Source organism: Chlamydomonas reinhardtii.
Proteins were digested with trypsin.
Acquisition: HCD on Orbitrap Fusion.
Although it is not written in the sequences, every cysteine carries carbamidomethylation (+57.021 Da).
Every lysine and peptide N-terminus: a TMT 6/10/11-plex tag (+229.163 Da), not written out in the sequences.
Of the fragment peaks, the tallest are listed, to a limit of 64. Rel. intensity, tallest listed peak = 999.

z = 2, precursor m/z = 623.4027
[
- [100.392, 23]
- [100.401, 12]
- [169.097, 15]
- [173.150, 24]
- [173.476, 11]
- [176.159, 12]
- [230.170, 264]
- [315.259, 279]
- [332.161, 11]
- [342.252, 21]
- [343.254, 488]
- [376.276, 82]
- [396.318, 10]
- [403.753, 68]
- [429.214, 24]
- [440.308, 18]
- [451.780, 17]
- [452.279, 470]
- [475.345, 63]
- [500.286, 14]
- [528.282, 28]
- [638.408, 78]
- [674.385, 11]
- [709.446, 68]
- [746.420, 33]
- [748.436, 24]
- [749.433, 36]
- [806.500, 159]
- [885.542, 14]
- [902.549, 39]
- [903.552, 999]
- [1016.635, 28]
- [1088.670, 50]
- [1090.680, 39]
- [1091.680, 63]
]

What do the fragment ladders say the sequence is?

The uncharged mass of the precursor at m/z 623.4027 (2+) is 1244.791 Da.

Start at 19.018 (water plus a proton) and follow the y series from the C-terminus:
y1 376.276: +357.258 = K(+229.16)
y2 475.345: +99.069 = V
y3 638.408: +163.063 = Y
y4 709.446: +71.038 = A
y5 806.500: +97.054 = P
y6 903.552: +97.052 = P
Subtract the last y ion from the whole peptide (MH+): 342.25 = L/I with the terminal +229.16

The b-ion series, read from the N-terminus, with a start of 1.007 (one proton):
b1 343.254: +342.247 = L/I with the terminal +229.16
b2 440.308: +97.054 = P

Matched to IPPAYVK, 1244.790 Da calc. These steps cannot tell L from I.

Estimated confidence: very strong
Peak identities: [(376.276, "y1"), (475.345, "y2"), (638.408, "y3"), (709.446, "y4"), (806.500, "y5"), (403.753, "y5^2"), (903.552, "y6"), (452.279, "y6^2"), (343.254, "b1"), (440.308, "b2"), (315.259, "a1"), (169.097, "int PA"), (332.161, "int PAY"), (429.214, "int PPAY"), (528.282, "int PPAYV"), (230.170, "tag ion")]